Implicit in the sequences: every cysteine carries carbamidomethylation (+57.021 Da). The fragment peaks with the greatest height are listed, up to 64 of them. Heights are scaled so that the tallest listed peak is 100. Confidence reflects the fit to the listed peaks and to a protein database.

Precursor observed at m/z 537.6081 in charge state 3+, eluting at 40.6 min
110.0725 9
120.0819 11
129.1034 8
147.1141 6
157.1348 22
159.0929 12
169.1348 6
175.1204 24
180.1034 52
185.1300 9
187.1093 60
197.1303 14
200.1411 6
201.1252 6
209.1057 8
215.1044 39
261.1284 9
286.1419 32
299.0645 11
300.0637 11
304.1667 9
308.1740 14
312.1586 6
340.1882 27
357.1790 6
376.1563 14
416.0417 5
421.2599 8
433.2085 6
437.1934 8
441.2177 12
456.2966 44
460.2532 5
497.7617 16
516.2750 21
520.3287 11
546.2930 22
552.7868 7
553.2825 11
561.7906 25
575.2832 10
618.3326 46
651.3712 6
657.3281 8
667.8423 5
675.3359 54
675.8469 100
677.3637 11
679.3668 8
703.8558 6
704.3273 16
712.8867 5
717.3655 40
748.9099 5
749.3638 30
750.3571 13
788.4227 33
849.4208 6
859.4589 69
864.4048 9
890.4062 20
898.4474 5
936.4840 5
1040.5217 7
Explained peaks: F immonium = 120.0819 | y1 = 175.1204 | b2-CH4SO = 197.1303 | b2 = 261.1284 | b3-CH4SO = 312.1586 | y5²⁺ = 340.1882 | internal DLQ = 357.1790 | b3 = 376.1563 | y7²⁺ = 441.2177 | y8²⁺ = 497.7617 | precursor-CH4SO³⁺ = 516.2750 | y9-H2O²⁺ = 552.7868 | y9-NH3²⁺ = 553.2825 | y9²⁺ = 561.7906 | y10²⁺ = 618.3326 | y11²⁺ = 675.8469 | y5 = 679.3668 | y12-CH4SO²⁺ = 717.3655 | y12²⁺ = 749.3638 | y7-NH3 = 864.4048
Best candidate: LM[Oxidation]DLQLSDSNFRR
Posterior probability: 99%
Calculated mass: 1609.7882 Da | Precursor error: +8.8 ppm | From protein: THO complex subunit 1 (THOC1, Q96FV9) | Neutral mass: 1609.802 Da

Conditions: Derived from Homo sapiens. The proteins had been digested by trypsin. Fragmented using HCD.